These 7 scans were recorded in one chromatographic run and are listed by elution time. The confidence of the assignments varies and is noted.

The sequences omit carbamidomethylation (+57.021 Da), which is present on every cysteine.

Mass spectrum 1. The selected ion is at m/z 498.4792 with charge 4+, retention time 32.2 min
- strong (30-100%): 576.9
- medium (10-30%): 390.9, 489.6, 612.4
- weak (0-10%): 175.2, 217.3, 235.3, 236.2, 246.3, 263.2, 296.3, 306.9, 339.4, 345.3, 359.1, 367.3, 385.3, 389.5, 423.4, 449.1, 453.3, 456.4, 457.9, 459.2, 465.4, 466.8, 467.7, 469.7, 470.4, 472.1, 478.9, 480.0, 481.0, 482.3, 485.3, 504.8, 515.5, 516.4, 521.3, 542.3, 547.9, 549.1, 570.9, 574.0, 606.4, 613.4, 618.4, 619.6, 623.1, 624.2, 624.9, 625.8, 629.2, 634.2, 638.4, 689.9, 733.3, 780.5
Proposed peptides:
#1 DFSEHVEDVSEAEANRR as its M+1 isotope, confident
Bonds covered: 3 of 16 | From protein: Uncharacterized protein (CHLRE_10g447300v5, A8HZC5) | Order taken from the database: D1-F2, S3-E7, D8-V9, S10-R17
Fragment ions: y15³⁺ at 576.9 | a2 at 235.3 | y8²⁺ at 466.8 | b2 at 263.2 | y10²⁺ at 574.0

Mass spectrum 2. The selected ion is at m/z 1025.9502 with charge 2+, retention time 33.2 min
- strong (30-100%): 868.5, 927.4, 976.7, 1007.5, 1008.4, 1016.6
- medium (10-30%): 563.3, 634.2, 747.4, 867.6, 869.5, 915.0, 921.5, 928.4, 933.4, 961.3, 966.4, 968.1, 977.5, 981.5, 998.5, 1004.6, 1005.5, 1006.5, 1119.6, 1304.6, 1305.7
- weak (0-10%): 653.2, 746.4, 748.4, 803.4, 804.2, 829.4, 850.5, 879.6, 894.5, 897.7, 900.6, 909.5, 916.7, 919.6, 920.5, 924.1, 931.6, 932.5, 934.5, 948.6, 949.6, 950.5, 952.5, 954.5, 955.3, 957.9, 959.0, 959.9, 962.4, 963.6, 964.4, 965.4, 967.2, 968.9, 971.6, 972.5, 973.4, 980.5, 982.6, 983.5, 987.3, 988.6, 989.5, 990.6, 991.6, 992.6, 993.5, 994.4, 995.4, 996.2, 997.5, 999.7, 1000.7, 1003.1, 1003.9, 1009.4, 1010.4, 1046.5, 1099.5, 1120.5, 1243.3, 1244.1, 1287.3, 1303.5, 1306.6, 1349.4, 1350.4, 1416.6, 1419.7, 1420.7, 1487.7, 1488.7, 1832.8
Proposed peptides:
#1 EGEEGEDGKDAWLASEEAK as its M+1 isotope, confident
Bonds covered: 11 of 18 | From protein: OCRE domain-containing protein (CHLRE_04g221350v5, A0A2K3DUA0) | Order taken from the database: E3-E6, G8-K9, S15-E17, A18-K19
Fragment ions: p-H2O²⁺ at 1016.6 | y12 at 1304.6 | y12 isotope at 1305.7 | y7 at 747.4 | y10 at 1119.6 | y9 at 1004.6 | y8 at 933.4 | y18²⁺ at 961.3 | y6 at 634.2 | y5 at 563.3 | y13 at 1419.7 | b13 at 1416.6 | b7 at 746.4 | y8 isotope at 934.5 | y10 isotope at 1120.5 | y13 isotope at 1420.7 | y17²⁺ at 932.5 | b11-H2O at 1099.5 | b14 at 1487.7 | b12 at 1303.5 | b10 at 1046.5 | b17 at 1832.8 | b14 isotope at 1488.7 | y7 isotope at 748.4

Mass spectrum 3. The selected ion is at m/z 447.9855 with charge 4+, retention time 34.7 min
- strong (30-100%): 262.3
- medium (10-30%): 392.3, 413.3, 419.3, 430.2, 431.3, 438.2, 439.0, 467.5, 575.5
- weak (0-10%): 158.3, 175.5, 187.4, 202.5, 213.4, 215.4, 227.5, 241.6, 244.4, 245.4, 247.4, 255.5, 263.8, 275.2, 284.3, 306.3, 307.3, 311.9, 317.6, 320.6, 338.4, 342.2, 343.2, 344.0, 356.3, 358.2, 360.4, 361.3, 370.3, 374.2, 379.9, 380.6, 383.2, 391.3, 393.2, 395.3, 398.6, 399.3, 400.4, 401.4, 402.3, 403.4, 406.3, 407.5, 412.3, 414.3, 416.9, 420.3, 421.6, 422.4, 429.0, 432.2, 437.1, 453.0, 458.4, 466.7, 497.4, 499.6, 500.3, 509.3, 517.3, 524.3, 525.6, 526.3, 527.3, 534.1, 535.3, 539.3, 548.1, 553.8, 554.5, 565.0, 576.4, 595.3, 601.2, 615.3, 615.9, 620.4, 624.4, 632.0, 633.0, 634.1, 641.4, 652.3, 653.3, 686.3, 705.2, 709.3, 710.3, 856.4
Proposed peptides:
#1 KYPHLVGHFGGAWYR as its M+1 isotope, confident
Bonds covered: 6 of 14 | Order taken from the database: K1-H4, V6-H8, G11-A12, W13-R15
Fragment ions: y3²⁺ at 262.3 | y10²⁺ at 575.5 | y7²⁺ at 429.0 | y11²⁺ at 632.0 | y6 at 709.3 | y5 at 652.3 | b4 at 526.3 | b8²⁺ at 466.7 | y3 at 524.3 | b4-NH3 at 509.3 | y6 isotope at 710.3 | y5 isotope at 653.3 | b4 isotope at 527.3

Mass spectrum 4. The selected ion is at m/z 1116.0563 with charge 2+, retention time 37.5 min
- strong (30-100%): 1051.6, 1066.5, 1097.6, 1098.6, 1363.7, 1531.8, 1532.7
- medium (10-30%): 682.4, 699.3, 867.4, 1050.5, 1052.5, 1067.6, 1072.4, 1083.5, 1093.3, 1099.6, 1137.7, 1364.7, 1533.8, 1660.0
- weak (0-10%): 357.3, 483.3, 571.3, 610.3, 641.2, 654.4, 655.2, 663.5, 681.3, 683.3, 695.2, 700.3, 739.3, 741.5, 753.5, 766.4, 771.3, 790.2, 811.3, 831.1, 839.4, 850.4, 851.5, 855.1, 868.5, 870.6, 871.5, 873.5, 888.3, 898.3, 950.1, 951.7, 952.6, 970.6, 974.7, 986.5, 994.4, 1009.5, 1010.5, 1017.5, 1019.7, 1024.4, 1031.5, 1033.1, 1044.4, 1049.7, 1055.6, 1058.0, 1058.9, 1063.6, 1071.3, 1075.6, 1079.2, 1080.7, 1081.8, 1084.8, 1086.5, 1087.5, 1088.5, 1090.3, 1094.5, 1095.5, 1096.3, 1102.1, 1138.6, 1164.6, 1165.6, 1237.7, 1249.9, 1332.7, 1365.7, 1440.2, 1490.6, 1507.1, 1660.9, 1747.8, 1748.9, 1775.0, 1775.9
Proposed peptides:
#1 ELNVDGAPAPEAPASAEGAPAPAK as its M+1 isotope, confident
Bonds covered: 11 of 23 | From protein: Uncharacterized protein (CHLRE_16g674300v5, A8J3J0) | Order taken from the database: E1-N3, G6-A7, P8-A9, P10-E11, P13-A14, E17-A19, P20-K24
Fragment ions: y17 at 1531.8 | y17 isotope at 1532.7 | y15 at 1363.7 | y12 at 1066.5 | y15 isotope at 1364.7 | b7 at 699.3 | b11 at 1093.3 | y12 isotope at 1067.6 | b7-NH3 or y15²⁺ at 682.4 | y13 at 1137.7 | y19 at 1660.0 | b9 at 867.4 | b19 at 1747.8 | y5 at 483.3 | b19 isotope at 1748.9 | b11 isotope at 1094.5 | b9-NH3 at 850.4 | y9 at 811.3 | y19 isotope at 1660.9 | b7-H2O at 681.3 | b12 at 1164.6 | b11-H2O at 1075.6 | b6-H2O at 610.3 | y13 isotope at 1138.6 | b7 isotope at 700.3 | y17²⁺ at 766.4 | b9 isotope at 868.5 | b16 at 1490.6 | y20 isotope at 1775.9 | y20 at 1775.0 | b9-NH3 isotope at 851.5 | b3 at 357.3 | a9 at 839.4 | b14 at 1332.7 | b5 at 571.3

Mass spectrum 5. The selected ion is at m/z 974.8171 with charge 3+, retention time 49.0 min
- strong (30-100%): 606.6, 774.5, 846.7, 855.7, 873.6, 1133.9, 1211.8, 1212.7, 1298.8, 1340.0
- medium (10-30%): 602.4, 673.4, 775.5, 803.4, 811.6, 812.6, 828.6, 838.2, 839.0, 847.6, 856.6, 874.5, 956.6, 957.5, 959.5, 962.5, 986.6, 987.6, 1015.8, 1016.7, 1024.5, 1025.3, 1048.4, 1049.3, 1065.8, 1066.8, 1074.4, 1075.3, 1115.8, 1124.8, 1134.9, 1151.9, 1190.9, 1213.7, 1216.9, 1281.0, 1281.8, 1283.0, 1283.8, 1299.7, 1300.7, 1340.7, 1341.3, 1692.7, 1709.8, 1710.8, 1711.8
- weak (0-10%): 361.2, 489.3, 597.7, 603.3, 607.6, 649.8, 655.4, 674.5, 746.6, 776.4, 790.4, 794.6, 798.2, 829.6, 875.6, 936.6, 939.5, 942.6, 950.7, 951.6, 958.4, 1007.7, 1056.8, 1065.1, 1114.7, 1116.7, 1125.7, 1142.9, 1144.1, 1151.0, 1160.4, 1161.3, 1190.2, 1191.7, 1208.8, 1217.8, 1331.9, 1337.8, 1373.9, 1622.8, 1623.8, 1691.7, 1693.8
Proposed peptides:
#1 NQNGQLGLGHTNDCLSPQLVTALQGER as its M+2 isotope, fairly confident
#2 NQN[+0.9840]GQLGLGHTNDCLSPQLVTALQGER as its M+1 isotope, doubtful
Bonds covered: 16 of 26 | From protein: UV-B photoreceptor (CHLRE_05g230600v5, A0A141CN32) | Order taken from the database: N1-Q2, G4-Q5, G7-L8, G9-L15, G25-E26
Fragment ions (top candidate): y11 at 1211.8 | y7 at 774.5 | y11 isotope at 1212.7 | y11²⁺ at 606.6 | y8 at 873.6 | y12 at 1298.8 | y21²⁺ at 1133.9 | b16-H2O²⁺ at 846.7 | b16²⁺ or y24³⁺ at 855.7 | y25²⁺ at 1340.0 | b20²⁺ at 1074.4 | y12 isotope at 1299.7 | b16 isotope at 1710.8 | y9 at 986.6 | b16 at 1709.8 | y7 isotope at 775.5 | y8 isotope at 874.5 | y6 at 673.4 | y24²⁺ at 1283.0 | y9 isotope at 987.6 | b24²⁺ at 1281.0 | y5 at 602.4 | b21²⁺ or y21-H2O²⁺ at 1124.8 | b21-H2O²⁺ at 1115.8 | b19²⁺ at 1024.5 | b23²⁺ at 1216.9 | y19²⁺ at 1048.4 | b22²⁺ at 1160.4 | y22²⁺ at 1190.2 | y4 at 489.3 | b15 isotope at 1623.8 | b15 at 1622.8 | y10 at 1114.7 | y5 isotope at 603.3 | y6 isotope at 674.5 | b26²⁺ at 1373.9 | y3 at 361.2 | y17-H2O²⁺ at 942.6 | b20-H2O²⁺ at 1065.1

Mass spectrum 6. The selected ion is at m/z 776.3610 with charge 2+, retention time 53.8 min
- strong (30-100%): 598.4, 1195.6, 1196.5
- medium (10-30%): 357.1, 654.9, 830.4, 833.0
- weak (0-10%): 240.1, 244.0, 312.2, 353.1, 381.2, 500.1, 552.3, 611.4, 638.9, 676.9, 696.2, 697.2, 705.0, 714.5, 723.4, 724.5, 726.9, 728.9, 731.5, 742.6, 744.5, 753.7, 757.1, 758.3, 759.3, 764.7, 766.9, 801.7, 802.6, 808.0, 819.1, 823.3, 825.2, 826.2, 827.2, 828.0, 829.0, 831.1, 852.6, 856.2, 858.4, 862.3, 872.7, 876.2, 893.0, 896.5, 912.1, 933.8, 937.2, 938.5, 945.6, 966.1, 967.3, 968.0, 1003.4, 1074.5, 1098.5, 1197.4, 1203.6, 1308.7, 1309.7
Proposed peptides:
#1 GWIPCLEFAESDK, confident
Bonds covered: 5 of 12 | From protein: Ribulose bisphosphate carboxylase small subunit, chloroplastic 2 (RBCS2, P08475) | Order taken from the database: G1-W2, P4-C5, F8-K13
Fragment ions: y10 at 1195.6 | y10²⁺ at 598.4 | y10 isotope at 1196.5 | y11²⁺ at 654.9 | b3 at 357.1 | b2 at 244.0 | y7 at 825.2 | y11 at 1308.7 | y8 at 938.5 | b7 at 856.2 | y11 isotope at 1309.7 | y7 isotope at 826.2

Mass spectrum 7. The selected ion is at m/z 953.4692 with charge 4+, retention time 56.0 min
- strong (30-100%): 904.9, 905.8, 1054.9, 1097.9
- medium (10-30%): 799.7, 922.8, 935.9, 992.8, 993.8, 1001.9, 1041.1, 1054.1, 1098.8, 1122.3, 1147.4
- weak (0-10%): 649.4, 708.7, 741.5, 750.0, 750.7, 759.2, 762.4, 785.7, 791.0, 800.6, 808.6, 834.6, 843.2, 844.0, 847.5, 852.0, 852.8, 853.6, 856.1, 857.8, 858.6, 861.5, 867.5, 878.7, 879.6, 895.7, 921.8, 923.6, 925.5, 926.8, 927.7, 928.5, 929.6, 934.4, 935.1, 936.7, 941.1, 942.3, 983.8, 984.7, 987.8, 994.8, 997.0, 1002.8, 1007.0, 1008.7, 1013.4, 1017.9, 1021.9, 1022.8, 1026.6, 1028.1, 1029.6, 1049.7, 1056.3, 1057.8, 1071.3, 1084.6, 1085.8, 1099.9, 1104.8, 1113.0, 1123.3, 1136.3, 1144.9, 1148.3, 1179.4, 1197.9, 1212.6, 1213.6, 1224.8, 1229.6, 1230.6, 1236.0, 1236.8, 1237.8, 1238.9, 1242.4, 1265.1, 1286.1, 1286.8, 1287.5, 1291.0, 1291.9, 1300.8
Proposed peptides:
#1 QYDTIAHDEGVWTVSWIPGTQSLFTGSVDESVKR as its M+2 isotope, leaning
Fragment ions: y17²⁺ at 904.9 | y20²⁺ at 1097.9 | b17²⁺ at 1001.9 | y19²⁺ at 1054.1 | b17-H2O²⁺ or b17-NH3²⁺ at 992.8 | b18-H2O²⁺ at 1041.1 | y21²⁺ at 1147.4 | b22²⁺ at 1236.8 | b11 at 1229.6 | b11 isotope at 1230.6

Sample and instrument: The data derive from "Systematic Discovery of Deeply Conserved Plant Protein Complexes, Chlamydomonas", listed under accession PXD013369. Sample organism: Chlamydomonas reinhardtii. Sample details: run type: fraction series; material: whole cells; fraction: 50. The digestion used trypsin. The method of fragmentation was CID. Fragment m/z values are accurate only to about 0.5.